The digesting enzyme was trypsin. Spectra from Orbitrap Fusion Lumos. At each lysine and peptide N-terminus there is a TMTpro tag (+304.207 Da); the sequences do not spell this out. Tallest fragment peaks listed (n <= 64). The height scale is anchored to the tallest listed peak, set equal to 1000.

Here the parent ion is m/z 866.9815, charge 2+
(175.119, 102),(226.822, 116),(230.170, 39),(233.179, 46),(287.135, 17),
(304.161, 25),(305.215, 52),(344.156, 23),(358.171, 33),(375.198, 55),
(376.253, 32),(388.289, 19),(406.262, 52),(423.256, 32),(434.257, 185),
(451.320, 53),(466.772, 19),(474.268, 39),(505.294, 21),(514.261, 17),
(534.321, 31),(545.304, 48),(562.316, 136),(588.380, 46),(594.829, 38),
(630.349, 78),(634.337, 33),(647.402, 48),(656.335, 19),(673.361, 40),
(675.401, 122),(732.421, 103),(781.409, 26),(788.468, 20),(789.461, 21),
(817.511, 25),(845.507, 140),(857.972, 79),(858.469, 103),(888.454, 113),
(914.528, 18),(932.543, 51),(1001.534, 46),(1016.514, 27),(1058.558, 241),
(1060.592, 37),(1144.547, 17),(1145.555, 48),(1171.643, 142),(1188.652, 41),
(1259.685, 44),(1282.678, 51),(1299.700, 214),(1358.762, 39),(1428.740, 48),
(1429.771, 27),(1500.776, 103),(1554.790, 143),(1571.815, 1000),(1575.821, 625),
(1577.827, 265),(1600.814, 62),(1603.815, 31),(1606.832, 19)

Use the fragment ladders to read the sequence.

The 2+ precursor ion, m/z 866.9815, has neutral mass 1731.948 Da.

Reading the y ions from the C-terminus, with water plus a proton (19.018) as the start:
y1 175.119: +156.101 = R
y2 304.161: +129.042 = E
y3 375.198: +71.037 = A
y4 474.268: +99.070 = V
y5 545.304: +71.036 = A
y6 673.361: +128.057 = Q
y8 888.454: +215.093 = a gap that could be N + T, or Q + S
y9 1001.534: +113.080 = L/I
y10 1058.558: +57.024 = G
y11 1171.643: +113.085 = L/I
y12 1299.700: +128.057 = Q
From: last y ion; to: whole peptide (MH+); difference: 433.26 = E with the terminal +304.21

b ladder from the N-terminus, baseline proton = 1.007:
b1 434.257: +433.250 = E with the terminal +304.21
b2 562.316: +128.059 = Q
b3 675.401: +113.085 = L/I
b4 732.421: +57.020 = G
b5 845.507: +113.086 = L/I
b6 932.543: +87.036 = S
b7 1060.592: +128.049 = Q
b8 1188.652: +128.060 = Q
b9 1259.685: +71.033 = A
b10 1358.762: +99.077 = V
The whole peptide (MH+ - H2O) lies 356.18 above the last b ion, matching an open gap

This spectrum was matched to EQLGLSQQAVAER, which has a computed mass of 1731.944 Da. Caveat: nothing in these steps tells L from I.

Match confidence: 99%
Peaks accounted for: {"175.119": "y1", "287.135": "y2-NH3", "304.161": "y2", "305.215": "cleaved tag", "344.156": "int(SQQ)", "358.171": "y3-NH3", "375.198": "y3", "406.262": "a1", "434.257": "b1", "474.268": "y4", "534.321": "a2", "545.304": "y5", "562.316": "b2", "647.402": "a3", "656.335": "y6-NH3", "673.361": "y6", "675.401": "b3", "732.421": "b4", "817.511": "a5", "845.507": "b5", "857.972": "precursor-H2O++", "858.469": "precursor-NH3++", "888.454": "y8", "914.528": "b6-H2O", "932.543": "b6", "1001.534": "y9", "1058.558": "y10", "1060.592": "b7", "1171.643": "y11", "1188.652": "b8", "1259.685": "b9", "1282.678": "y12-NH3", "1299.700": "y12", "1358.762": "b10"}